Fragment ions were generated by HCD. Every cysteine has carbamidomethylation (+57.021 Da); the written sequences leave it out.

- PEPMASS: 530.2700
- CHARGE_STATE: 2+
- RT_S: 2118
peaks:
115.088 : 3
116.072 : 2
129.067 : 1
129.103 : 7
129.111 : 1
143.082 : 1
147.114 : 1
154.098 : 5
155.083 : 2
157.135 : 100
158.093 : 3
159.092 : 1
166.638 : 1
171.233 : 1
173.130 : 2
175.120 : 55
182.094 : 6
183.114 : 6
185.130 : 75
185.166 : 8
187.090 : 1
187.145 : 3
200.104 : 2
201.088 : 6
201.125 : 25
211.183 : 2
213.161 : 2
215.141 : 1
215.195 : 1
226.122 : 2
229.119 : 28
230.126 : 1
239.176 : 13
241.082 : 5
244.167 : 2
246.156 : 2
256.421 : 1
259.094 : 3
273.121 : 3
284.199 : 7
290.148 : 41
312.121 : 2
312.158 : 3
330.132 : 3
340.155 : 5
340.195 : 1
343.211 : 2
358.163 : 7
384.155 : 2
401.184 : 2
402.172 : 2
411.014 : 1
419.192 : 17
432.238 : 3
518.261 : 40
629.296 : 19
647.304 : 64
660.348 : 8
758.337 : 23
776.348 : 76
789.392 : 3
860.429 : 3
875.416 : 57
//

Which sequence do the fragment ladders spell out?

The precursor sits at m/z 530.2700 with charge 2+, so the neutral mass is 1058.525 Da.

y series, reading in from the C-terminus, initial value water plus a proton (19.018):
y1 175.120: +156.102 = R
y2 290.148: +115.028 = D
y3 419.192: +129.044 = E
y4 518.261: +99.069 = V
y5 647.304: +129.043 = E
y6 776.348: +129.044 = E
y7 875.416: +99.068 = V
The whole peptide (MH+) lies 184.12 above the last y ion, matching a gap, perhaps A + L/I

b series, reading in from the N-terminus, initial value a proton (1.007):
b2 185.130: +184.123 = a gap, perhaps A + L/I
b3 284.199: +99.069 = V

Combined: [184.123]VEEVEDR. These steps give only the mass of each gap.

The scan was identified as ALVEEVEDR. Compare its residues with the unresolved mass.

AL accounts for the 184.123 gap (calc. 184.121).
Peptide mass: 1058.524 Da (calculated).

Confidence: 99%
Peak labels: 157.135 -> a2, 158.093 -> y1-NH3, 175.120 -> y1, 185.130 -> b2, 185.166 -> int LV-CO, 201.125 -> int VE-CO, 213.161 -> int LV, 229.119 -> int VE, 230.126 -> int VE+i, 241.082 -> int EE-H2O, 259.094 -> int EE, 273.121 -> y2-NH3, 284.199 -> b3, 290.148 -> y2, 340.155 -> int VEE-H2O, 358.163 -> int VEE, 401.184 -> y3-H2O, 419.192 -> y3, 518.261 -> y4, 629.296 -> y5-H2O, 647.304 -> y5, 758.337 -> y6-H2O, 776.348 -> y6, 875.416 -> y7